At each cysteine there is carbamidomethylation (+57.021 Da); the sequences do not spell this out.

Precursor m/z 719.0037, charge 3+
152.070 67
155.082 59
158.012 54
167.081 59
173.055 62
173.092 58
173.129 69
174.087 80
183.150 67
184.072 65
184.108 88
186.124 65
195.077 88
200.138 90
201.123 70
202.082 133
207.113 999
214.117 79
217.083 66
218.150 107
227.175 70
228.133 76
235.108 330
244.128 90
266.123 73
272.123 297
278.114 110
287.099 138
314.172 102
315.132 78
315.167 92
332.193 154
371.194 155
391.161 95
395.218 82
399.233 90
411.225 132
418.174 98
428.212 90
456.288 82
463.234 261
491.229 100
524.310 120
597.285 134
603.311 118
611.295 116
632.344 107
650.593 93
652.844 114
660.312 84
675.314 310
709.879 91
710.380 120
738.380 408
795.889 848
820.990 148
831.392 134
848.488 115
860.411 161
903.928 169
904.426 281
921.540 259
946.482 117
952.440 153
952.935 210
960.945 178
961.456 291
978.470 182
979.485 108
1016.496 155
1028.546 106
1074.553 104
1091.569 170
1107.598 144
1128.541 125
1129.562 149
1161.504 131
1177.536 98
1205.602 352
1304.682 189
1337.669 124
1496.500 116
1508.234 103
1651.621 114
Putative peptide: AYNSEN[Deamidated]GNVNLFRPDMNAK
How sure: 0.98
Other contenders: none found
Chemical formula: C91H139N27O32S
Matched intensity: 56%
Protein match: Branched-chain-amino-acid aminotransferase (ilvE, B0M927)
Position in protein: 75-93
Protein's organism: Anaerostipes caccae
Peaks accounted for: {"218.150": "y2", "332.193": "y3", "463.234": "y4", "675.314": "y6", "1091.569": "y9", "1205.602": "y10", "603.311": "y10²⁺", "1304.682": "y11", "652.844": "y11²⁺", "738.380": "y13²⁺", "795.889": "y14²⁺", "860.411": "y15²⁺", "903.928": "y16²⁺", "960.945": "y17²⁺", "235.108": "b2", "200.138": "y2-H2O", "201.123": "y2-NH3", "315.167": "y3-NH3", "961.456": "y8-NH3", "952.440": "y17-NH3²⁺", "418.174": "b4-H2O", "207.113": "a2", "173.055": "int N[Deamidated]G", "174.087": "int NS-CO", "184.072": "int NS-H2O", "186.124": "int NV-CO", "202.082": "int NS", "214.117": "int NV", "217.083": "int SE", "228.133": "int NL", "278.114": "int YN", "287.099": "int N[Deamidated]GN", "904.426": "y16²⁺+i", "952.935": "y17-NH3²⁺+i"}

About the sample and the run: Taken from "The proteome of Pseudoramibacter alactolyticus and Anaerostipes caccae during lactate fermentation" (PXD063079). The study covers Anaerostipes caccae and Pseudoramibacter alactolyticus. Sample conditions: material: cells; time: mid-exponential phase. Digestion enzyme: trypsin. Run on Q Exactive, fragmented with HCD.